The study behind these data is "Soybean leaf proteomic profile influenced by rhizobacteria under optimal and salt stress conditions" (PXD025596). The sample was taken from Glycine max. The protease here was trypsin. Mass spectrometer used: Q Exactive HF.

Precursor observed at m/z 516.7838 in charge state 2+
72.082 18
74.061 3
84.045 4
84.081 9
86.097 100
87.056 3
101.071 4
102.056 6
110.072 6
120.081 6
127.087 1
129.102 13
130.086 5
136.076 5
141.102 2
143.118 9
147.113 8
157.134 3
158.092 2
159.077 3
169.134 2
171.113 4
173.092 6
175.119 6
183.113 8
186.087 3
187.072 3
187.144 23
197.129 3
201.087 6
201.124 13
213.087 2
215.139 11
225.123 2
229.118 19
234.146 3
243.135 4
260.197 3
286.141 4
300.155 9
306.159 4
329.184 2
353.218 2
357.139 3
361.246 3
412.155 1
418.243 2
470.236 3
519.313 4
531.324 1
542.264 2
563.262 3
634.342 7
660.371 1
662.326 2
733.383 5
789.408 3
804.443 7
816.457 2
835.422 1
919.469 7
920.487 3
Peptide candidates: {"IDAVDASTIK": "99%"}
Formula: C44H77N11O17
Calculated monoisotopic mass: 1031.5499 Da
Cleavages seen: 8 of 9
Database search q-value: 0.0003
Residues the ladder does not order: A6-S7
Identified fragments: imm(V) = 72.082, imm(T) = 74.061, imm(K-NH3) = 84.081, imm(L/I) = 86.097, y1-H2O = 129.102, y1-NH3 = 130.086, internal-AV-CO = 143.118, y1 = 147.113, internal-AS = 159.077, internal-AV = 171.113, internal-DA = 187.072, internal-TI-CO = 187.144, internal-TI-H2O = 197.129, a2 = 201.124, internal-TI = 215.139, b2 = 229.118, y2 = 260.197, internal-DAV = 286.141, b3 = 300.155, y3 = 361.246, y5 = 519.313, y6 = 634.342, y8 = 804.443, y9 = 919.469